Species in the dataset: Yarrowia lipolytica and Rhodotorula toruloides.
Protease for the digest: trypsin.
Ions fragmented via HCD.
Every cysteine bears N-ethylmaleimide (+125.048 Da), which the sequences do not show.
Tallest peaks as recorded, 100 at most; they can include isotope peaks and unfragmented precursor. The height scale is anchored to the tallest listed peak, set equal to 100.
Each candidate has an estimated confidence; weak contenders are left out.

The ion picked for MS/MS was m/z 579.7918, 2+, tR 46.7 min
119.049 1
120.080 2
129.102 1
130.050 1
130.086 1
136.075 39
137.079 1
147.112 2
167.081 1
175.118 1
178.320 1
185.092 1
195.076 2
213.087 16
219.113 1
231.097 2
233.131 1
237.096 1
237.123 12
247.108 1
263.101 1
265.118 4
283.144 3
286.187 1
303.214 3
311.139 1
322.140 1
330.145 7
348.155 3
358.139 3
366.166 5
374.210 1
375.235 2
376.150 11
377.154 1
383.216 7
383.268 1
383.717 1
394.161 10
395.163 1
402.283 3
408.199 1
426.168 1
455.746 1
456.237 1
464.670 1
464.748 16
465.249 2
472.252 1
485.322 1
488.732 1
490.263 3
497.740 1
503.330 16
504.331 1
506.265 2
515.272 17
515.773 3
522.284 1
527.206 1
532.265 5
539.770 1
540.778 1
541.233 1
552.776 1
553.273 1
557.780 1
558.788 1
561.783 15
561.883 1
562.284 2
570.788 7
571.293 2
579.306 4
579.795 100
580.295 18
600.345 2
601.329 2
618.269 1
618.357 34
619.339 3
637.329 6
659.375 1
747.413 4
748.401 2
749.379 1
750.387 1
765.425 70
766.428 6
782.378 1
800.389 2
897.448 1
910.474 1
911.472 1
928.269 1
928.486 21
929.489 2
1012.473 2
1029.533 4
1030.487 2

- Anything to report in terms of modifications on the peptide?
  Yes, the peptide is modified: acetylation on the N-terminus.

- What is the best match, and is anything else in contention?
  [+42.0106]-STYFDTVRK (prob. 0.99)

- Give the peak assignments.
  120.08 = imm F, 129.10 = y1-H2O, 130.05 = b1, 130.09 = y1-NH3, 136.08 = imm Y, 137.08 = imm Y isotope, 147.11 = y1, 213.09 = b2-H2O, 231.10 = b2, 237.12 = int. TY-CO, 247.11 = int. TY-H2O, 263.10 = int. FD, 265.12 = int. TY, 283.14 = int. YF-CO, 286.19 = y2-NH3, 303.21 = y2, 311.14 = int. YF, 366.17 = a3, 374.21 = y6-H2O++, 376.15 = b3-H2O, 377.15 = b3-H2O isotope, 383.22 = y6++, 383.72 = y6++ isotope, 394.16 = b3, 395.16 = b3 isotope, 402.28 = y3, 426.17 = int. YFD, 455.75 = y7-H2O++, 456.24 = y7-NH3++, 464.75 = y7++, 465.25 = y7++ isotope, 472.25 = int. DTVR, 485.32 = y4-H2O, 503.33 = y4, 504.33 = y4 isotope, 506.27 = y8-H2O++, 515.27 = y8++, 515.77 = y8++ isotope, 541.23 = b4, 570.79 = prec-H2O++, 571.29 = prec-H2O++ isotope, 579.80 = prec++, 580.30 = prec++ isotope, 600.35 = y5-H2O, 601.33 = y5-NH3, 618.36 = y5, 747.41 = y6-H2O, 748.40 = y6-NH3, 765.43 = y6, 766.43 = y6 isotope, 910.47 = y7-H2O, 911.47 = y7-H2O isotope, 928.49 = y7, 929.49 = y7 isotope, 1012.47 = b8, 1029.53 = y8

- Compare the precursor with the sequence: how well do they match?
  Theoretical m/z 579.7931; mass error -2.3 ppm.

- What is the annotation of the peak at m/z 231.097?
  The peak at m/z 231.097 is b2: the first 2 residues (ST), charge 1+.

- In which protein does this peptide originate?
  Glycolipid transfer protein domain-containing protein (AAT19DRAFT_13578, A0A2T0ABY6, Rhodotorula toruloides), residues 2 to 10.

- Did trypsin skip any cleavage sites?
  1 left uncut: after R8.